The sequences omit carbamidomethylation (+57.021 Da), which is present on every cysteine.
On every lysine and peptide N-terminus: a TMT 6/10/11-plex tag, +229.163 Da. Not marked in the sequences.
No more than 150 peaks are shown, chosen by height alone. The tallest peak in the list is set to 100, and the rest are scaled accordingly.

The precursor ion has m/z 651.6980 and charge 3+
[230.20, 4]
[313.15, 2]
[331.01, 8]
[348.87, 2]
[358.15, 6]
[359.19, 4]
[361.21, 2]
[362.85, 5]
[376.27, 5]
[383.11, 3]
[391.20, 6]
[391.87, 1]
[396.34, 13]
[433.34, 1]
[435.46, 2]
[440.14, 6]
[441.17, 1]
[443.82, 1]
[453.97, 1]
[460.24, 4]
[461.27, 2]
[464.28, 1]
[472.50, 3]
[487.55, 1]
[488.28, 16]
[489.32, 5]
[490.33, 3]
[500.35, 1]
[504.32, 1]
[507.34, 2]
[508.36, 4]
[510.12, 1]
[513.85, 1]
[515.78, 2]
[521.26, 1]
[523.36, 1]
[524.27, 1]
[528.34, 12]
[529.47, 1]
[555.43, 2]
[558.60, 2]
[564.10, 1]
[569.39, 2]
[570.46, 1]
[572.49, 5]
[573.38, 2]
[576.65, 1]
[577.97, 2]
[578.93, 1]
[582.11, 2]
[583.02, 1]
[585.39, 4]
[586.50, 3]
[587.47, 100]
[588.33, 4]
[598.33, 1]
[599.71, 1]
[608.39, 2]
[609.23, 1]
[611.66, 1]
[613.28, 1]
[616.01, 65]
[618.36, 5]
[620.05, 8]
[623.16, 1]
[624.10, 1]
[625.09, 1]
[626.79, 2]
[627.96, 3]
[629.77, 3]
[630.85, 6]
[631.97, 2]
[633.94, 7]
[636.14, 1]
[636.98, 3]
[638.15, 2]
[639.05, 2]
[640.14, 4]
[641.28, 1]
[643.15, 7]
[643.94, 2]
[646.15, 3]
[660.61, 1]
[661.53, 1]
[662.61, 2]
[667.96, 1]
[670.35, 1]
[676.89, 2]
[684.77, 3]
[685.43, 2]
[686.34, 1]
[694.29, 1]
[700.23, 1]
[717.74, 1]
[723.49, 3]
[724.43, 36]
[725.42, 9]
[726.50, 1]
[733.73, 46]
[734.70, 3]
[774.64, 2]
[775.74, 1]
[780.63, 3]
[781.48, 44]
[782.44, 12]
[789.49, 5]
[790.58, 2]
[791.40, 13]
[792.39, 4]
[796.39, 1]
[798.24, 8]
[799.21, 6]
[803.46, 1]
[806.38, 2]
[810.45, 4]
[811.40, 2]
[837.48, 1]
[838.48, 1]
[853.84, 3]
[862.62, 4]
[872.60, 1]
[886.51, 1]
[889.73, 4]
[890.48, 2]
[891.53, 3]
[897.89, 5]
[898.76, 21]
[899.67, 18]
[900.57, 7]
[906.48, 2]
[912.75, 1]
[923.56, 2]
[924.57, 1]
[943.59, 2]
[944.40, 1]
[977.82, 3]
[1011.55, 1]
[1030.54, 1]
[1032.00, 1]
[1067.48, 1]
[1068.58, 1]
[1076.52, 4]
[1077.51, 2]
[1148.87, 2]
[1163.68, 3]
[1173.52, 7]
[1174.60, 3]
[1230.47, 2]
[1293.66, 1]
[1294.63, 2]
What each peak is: 376.27 [y1], 460.24 [a2], 472.50 [y7(2+)], 488.28 [b2], 489.32 [b2 iso1], 585.39 [b3], 724.43 [y12-H2O(2+)], 733.73 [y12(2+)], 798.24 [y13(2+)], 810.45 [b5], 811.40 [b5 iso1]
Candidate sequences:
  EEPPQLSGPEAGRK (0.99)
Mods: only the fixed ones
Mass error: -0.6 ppm
Matched intensity: 18%
Cleavages seen: 6 of 13
Residues the ladder does not order: P4-Q5, L6-S7, G8-R13

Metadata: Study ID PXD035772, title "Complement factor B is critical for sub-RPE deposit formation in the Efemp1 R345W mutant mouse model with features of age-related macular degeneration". Origin (species): Mus musculus. Enzymatic digestion was performed using trypsin. Instrument: Orbitrap Fusion Lumos, CID. The fragment scans are low resolution (about ±0.5 m/z).